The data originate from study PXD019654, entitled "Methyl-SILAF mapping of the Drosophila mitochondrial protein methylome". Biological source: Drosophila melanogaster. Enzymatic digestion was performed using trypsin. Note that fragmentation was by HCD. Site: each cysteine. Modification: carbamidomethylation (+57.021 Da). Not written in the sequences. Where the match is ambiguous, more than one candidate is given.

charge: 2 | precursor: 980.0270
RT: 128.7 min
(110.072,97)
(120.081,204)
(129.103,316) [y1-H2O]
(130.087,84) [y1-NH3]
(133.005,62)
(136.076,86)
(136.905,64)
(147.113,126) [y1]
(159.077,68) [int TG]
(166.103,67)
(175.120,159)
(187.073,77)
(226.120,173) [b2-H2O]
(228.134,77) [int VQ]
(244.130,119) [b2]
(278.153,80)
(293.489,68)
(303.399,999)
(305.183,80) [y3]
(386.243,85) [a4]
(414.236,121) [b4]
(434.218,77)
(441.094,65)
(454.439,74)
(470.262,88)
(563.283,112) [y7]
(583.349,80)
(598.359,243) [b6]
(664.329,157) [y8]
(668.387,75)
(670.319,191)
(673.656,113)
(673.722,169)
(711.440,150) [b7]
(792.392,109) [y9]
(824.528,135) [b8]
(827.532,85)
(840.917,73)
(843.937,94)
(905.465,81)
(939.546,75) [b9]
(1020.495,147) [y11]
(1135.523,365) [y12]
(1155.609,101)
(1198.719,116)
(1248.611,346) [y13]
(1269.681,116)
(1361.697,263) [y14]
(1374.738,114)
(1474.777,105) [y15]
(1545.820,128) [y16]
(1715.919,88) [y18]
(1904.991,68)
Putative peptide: KN[Deamidated]GIALLIDEVQTGGGSTGK
Certainty: confident
Precursor mass error: +3.8 ppm
Backbone bonds with an ion: 12 of 19